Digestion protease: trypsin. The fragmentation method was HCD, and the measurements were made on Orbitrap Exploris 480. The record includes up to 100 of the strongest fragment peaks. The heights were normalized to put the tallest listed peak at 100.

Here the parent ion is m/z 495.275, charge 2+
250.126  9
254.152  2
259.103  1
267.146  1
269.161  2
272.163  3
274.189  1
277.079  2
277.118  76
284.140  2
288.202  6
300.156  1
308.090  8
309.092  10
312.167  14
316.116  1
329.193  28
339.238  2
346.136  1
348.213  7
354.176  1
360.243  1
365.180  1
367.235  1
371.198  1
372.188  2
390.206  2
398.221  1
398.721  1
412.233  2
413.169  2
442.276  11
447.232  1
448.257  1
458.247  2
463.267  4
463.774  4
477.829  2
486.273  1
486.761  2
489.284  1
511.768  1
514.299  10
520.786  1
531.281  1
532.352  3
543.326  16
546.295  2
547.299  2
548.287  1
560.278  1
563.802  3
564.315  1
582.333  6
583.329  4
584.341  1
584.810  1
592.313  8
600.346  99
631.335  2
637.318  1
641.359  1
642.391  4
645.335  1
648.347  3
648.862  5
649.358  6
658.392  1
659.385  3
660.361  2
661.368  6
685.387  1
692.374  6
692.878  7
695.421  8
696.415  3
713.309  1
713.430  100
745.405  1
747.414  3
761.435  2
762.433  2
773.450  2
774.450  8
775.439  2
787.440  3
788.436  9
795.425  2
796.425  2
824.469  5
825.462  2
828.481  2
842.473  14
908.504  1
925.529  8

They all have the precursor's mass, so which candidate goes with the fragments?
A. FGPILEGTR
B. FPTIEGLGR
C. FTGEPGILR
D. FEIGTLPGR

D: FEIGTLPGR.

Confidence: high, 99%
Identified fragments: y3 (329.19); y4 (442.28); y5 (543.33); y5(2+) (272.16); y6 (600.35); y7 (713.43); y8 (842.47); b2 (277.12); b3 (390.21); b4 (447.23); b6 (661.37); y3-NH3 (312.17); y6-H2O (582.33); y6-NH3 (583.33); y7-H2O (695.42); y7-NH3 (696.42); y7-H2O(2+) (348.21); y8-H2O (824.47); y8-NH3 (825.46); b2-H2O (259.10); b3-H2O (372.19); precursor-H2O(2+) (486.27); precursor-NH3(2+) (486.76); internal-EIG (300.16)